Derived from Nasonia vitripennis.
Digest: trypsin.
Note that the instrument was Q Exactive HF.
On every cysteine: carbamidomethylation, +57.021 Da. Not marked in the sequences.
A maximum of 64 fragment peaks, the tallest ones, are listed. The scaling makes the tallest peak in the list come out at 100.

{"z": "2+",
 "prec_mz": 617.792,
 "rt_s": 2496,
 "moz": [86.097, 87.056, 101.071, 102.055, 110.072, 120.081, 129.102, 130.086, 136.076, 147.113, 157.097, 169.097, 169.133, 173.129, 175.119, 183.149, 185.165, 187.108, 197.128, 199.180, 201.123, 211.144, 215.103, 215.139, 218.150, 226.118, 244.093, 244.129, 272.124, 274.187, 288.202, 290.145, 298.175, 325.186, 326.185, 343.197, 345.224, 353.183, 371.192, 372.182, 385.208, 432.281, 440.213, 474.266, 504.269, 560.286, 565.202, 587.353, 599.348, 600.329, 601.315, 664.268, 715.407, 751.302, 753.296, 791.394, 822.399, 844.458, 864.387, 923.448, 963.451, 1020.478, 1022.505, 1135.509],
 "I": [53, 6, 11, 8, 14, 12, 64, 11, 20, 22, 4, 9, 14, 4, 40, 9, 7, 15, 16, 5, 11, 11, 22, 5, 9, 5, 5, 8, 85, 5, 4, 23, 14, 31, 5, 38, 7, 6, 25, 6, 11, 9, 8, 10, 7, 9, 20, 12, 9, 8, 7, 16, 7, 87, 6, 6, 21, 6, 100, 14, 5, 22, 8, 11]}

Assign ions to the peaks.
175.119 is y1 | 290.145 is y2 | 565.202 is y4 | 664.268 is y5 | 751.302 is y6 | 864.387 is y7 | 963.451 is y8 | 1020.478 is y9 | 1135.509 is y10 | 215.103 is b2 | 272.124 is b3 | 371.192 is b4 | 353.183 is b4-18 | 187.108 is a2 | 244.129 is a3 | 343.197 is a4 | 129.102 is internal GV-28 | 157.097 is internal GV | 173.129 is internal IS-28 | 201.123 is internal IS | 385.208 is internal DGVI | 86.097 is imm L/I

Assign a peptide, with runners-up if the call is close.
VDGVISVCDDR
Reliability: confident

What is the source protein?
FYVE-type domain-containing protein (A0A7M7QTY2), residues 44 to 54.

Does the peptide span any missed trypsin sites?
No site was missed.